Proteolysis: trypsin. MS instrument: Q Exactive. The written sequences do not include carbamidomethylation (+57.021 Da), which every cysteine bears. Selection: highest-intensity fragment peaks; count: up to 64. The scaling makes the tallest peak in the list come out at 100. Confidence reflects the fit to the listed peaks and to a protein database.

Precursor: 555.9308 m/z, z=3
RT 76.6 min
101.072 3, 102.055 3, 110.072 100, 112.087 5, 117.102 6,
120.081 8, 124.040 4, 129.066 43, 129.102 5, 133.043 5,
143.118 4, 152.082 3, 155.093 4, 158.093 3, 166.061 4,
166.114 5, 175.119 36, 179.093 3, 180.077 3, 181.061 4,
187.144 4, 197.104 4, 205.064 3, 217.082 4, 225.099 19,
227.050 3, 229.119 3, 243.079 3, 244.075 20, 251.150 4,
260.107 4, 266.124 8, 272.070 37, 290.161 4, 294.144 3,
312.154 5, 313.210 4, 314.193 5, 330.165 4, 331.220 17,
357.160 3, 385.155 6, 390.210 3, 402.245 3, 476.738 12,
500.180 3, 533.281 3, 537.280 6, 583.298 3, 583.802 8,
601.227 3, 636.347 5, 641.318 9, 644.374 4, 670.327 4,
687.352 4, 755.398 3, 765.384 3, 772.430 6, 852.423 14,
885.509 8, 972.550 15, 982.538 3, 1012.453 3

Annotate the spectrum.
175.119: y1 +R
331.220: y2 +R
166.114: y2^2
687.352: y6
476.738: y8^2 +HQ
533.281: y9^2 +I
583.802: y10^2 +T
641.318: y11^2 +D
272.070: b2 +(pyro)-QC
385.155: b3 +L
500.180: b4 +D
601.227: b5 +T
158.093: y1-17
313.210: y2-18
314.193: y2-17
583.298: y5-17
670.327: y6-17
244.075: a2
357.160: a3
217.082: int. DT
229.119: int. LD
251.150: int. IH
266.124: int. HQ
312.154: int. LDT-18
330.165: int. LDT
101.072: immonium Q
110.072: immonium H
112.087: immonium R-17
133.043: immonium C(cam)

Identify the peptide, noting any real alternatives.
(pyro)-QCLDTIHQSPGDRR [99%]
Probable co-eluting peptide: HSLQIEINR (2+), giving b2 225.099, y3 402.245, y5 644.374, y6 772.430, y7 885.509, y8 972.550